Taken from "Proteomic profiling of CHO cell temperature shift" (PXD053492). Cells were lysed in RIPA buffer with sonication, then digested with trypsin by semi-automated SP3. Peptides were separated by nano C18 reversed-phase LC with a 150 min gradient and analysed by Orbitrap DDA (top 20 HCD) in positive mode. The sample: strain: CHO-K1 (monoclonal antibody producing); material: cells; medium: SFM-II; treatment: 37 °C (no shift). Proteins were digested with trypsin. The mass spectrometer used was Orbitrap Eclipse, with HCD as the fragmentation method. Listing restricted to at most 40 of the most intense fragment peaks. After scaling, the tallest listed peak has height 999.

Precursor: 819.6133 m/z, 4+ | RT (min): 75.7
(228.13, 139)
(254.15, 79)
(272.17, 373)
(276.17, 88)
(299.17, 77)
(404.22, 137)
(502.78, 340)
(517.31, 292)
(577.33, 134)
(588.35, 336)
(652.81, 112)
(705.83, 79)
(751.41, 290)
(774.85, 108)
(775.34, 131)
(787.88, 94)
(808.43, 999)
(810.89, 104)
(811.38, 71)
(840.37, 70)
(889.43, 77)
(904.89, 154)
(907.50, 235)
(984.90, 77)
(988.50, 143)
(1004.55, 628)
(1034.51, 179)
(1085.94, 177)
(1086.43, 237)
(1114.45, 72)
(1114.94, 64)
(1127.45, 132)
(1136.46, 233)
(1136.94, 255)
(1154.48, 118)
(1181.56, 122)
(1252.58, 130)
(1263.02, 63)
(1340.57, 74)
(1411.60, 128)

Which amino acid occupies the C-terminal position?
Arginine (R).

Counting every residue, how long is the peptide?
29 amino acid residues.

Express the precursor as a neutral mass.
A neutral mass of 3274.424 Da follows from (m/z − 1.00728) × 4.

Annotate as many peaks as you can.
808.43 → y7
1004.55 → y9
502.78 → y9 2+
588.35 → y5
517.31 → y4
751.41 → y6
907.50 → y8
1136.46 → b20 2+
1085.94 → b19 2+
904.89 → b16 2+
988.50 → b9
404.22 → y3
1127.45 → b20-H2O 2+
652.81 → b12 2+
774.85 → b14 2+
276.17 → y2
254.15 → int(PVG)
889.43 → b8
984.90 → b17 2+
840.37 → b15 2+
1263.02 → b23 2+

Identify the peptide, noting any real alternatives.
KKEAEDSTVC[Carbamidomethyl]GVEDMEC[Carbamidomethyl]SDTPVGYAIQTR
Conf.: 99%